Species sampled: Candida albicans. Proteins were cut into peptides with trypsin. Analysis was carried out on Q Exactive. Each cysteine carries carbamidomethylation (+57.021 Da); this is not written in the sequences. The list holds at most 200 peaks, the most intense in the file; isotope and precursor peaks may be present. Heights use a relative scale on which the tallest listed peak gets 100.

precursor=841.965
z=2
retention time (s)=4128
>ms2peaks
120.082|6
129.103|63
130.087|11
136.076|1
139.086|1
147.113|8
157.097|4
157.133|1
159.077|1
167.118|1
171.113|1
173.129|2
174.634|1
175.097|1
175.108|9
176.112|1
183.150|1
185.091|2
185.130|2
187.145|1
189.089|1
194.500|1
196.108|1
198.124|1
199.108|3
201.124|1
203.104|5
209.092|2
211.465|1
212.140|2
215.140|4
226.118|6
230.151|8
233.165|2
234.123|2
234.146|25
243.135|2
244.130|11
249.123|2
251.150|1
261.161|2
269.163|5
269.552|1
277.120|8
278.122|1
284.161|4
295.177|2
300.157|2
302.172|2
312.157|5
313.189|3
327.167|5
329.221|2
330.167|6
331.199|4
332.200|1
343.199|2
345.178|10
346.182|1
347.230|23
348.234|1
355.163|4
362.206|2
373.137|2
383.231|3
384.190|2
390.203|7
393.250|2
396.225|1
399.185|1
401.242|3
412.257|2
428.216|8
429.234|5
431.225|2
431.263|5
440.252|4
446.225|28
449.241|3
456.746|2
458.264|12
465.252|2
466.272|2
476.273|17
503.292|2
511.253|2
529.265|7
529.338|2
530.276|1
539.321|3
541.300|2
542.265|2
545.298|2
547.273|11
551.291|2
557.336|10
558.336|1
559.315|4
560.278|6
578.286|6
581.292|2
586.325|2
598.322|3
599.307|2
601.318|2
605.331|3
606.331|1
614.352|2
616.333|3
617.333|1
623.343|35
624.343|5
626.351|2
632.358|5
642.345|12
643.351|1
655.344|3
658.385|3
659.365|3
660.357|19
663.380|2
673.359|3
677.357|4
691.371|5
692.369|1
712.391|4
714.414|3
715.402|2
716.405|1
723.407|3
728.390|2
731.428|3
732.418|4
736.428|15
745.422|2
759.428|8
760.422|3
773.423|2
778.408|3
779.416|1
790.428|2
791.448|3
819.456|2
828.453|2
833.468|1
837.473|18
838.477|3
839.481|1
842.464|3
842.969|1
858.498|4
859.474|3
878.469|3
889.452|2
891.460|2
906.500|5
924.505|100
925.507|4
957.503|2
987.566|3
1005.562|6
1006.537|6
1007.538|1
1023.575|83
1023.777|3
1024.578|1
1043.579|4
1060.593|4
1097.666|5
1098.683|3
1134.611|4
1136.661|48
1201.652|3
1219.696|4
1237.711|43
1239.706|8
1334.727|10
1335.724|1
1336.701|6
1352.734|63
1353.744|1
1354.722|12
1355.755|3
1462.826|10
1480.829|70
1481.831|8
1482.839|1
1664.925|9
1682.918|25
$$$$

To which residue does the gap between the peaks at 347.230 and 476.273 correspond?
Here the gap is 129.043, a match for glutamate (E) with its residue mass of 129.043.

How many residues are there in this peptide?
Length: 15 residues.

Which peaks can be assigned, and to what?
y1 +K (147.113); y2 +S (234.146); y3 +L (347.230); y4 +E (476.273); y5 +F (623.343); y6 +L (736.428); y7 +T (837.473); y8 +S (924.505); y9 +V (1023.575); y10 +L (1136.661); y11 +T (1237.711); y12 +D (1352.734); y13 +K (1480.829); y14++ +T (791.448); b2 +TT (203.104); b3 +K (331.199); b4 +D (446.225); b5 +T (547.273); b6 +L (660.357); b7 +V (759.428); b10 +STL (1060.593); b12 +FE (1336.701); y1-H2O (129.103); y1-NH3 (130.087); y3-H2O (329.221); y4-H2O (458.264); y5-H2O (605.331); y7-H2O (819.456); y8-H2O (906.500); y9-H2O (1005.562); y11-H2O (1219.696); y12-H2O (1334.727); y13-H2O (1462.826); b2-H2O (185.091); b3-H2O (313.189); b4-H2O (428.216); b5-H2O (529.265); b6-H2O (642.345); b8-H2O (828.453); b9-H2O++ (465.252); a2 (175.108); a7 (731.428); precursor (1682.918); internal LS-CO (173.129); internal TL-CO (187.145); internal ST (189.089); internal LS (201.124); internal TK-H2O (212.140); internal TL (215.140); internal TK (230.151); internal LF-CO (233.165); internal EL (243.135); internal KD (244.130); internal FE-CO (249.123); internal LF (261.161); internal FE (277.120); internal STL-H2O (284.161); internal STL (302.172); internal DTL-H2O (312.157); internal TKD-H2O (327.167); internal DTL (330.167); internal TKD (345.178); internal TLF (362.206); internal LFE (390.203); internal TLVS (401.242); internal DTLV (429.234); internal STLF (449.241); internal LFEL (503.292); imm(F) (120.082); a2 isotope (176.112); internal FE isotope (278.122); b3 isotope (332.200); internal TKD isotope (346.182); y3 isotope (348.234); y5-H2O isotope (606.331); y5 isotope (624.343); b6-H2O isotope (643.351); y7 isotope (838.477); y7 2nd isotope (839.481); y8 isotope (925.507); y9 isotope (1024.578); y12-H2O isotope (1335.724); y12 isotope (1353.744); y13 isotope (1481.831); y13 2nd isotope (1482.839)

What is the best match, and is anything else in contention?
TTKDTLVSTLFELSK 0.99

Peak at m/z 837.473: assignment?
m/z 837.473 is identified as y7, representing the last 7 residues (TLFELSK), charge 1+.

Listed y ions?
y1, y2, y3, y4, y5, y6, y7, y8, y9, y10, y11, y12, y13 and y14.

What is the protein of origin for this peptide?
Transcriptional regulator HMO1 (HMO1, Q59PR9), residues 6 to 20.